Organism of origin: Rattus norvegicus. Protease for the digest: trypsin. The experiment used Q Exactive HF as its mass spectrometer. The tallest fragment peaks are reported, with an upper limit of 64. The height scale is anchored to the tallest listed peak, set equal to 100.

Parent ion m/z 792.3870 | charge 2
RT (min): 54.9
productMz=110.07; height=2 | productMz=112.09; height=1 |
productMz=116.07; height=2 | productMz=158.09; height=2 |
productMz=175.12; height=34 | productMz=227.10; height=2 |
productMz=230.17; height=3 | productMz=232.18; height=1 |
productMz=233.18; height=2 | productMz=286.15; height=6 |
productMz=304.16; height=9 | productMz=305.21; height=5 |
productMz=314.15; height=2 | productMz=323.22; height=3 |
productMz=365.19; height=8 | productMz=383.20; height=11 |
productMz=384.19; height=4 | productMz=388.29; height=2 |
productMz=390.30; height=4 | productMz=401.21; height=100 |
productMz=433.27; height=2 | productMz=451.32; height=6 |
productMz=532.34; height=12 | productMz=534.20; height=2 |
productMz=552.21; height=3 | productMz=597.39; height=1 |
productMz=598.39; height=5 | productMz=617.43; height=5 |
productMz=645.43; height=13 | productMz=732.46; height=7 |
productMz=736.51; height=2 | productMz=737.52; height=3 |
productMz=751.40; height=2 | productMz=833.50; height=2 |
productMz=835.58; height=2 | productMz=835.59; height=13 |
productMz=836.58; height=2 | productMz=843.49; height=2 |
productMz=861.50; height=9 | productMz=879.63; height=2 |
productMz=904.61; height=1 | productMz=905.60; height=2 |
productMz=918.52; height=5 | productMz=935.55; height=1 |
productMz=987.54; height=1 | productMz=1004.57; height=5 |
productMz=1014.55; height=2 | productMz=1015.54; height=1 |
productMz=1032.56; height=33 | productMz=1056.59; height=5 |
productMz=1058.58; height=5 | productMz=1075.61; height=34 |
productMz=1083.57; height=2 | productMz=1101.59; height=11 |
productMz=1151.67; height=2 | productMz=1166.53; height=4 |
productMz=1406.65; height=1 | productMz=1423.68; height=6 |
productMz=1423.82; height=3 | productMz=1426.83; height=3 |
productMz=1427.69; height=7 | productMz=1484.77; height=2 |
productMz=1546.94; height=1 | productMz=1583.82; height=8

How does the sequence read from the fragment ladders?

The precursor at m/z 792.3870, charge 2+, has a neutral mass of 1582.759 Da.

Reading from the C-terminal end, the y series starts at water plus a proton (19.018):
y1 175.12: +156.10 = R
y2 304.16: +129.04 = E
y3 401.21: +97.05 = P
y4 552.21: +151.00 = C(+47.98)
MH+ exceeds the last y ion by 1031.56, corresponding to unidentified residues

b series (read from the N-terminus; start 1.007, a proton):
b2 532.34: +531.33 = perhaps A + R, or L/I + N, or Q + V, after taking off the terminal +304.21 (order unknown)
b3 645.43: +113.09 = L/I
b4 732.46: +87.03 = S
b5 861.50: +129.04 = E
b6 918.52: +57.02 = G
b7 1032.56: +114.04 = N

Result: [gap 531.33]LSEGNC[Trioxidation]PER, incomplete where a mass is shown. L stands for leucine or isoleucine, which have the same mass.

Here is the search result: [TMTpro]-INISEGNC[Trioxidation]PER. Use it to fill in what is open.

[TMTpro]-IN accounts for the 531.33 gap (calc. 531.334).
Its calculated mass is 1582.758 Da, and the precursor gives 1582.759.

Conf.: probable, 90%
Fragment assignments: R-NH3 immonium at 112.09 | y1-NH3 at 158.09 | y1 at 175.12 | int. PE at 227.10 | y2-H2O at 286.15 | y2 at 304.16 | intact tag at 305.21 | y3-H2O at 383.20 | y3-NH3 at 384.19 | a1 at 390.30 | y3 at 401.21 | b2 at 532.34 | y4-H2O at 534.20 | y4 at 552.21 | a3 at 617.43 | b3 at 645.43 | b4 at 732.46 | a5 at 833.50 | b5-H2O at 843.49 | b5 at 861.50 | b6 at 918.52 | a7 at 1004.57 | b7-H2O at 1014.55 | b7-NH3 at 1015.54 | b7 at 1032.56 | b8-NH3 at 1166.53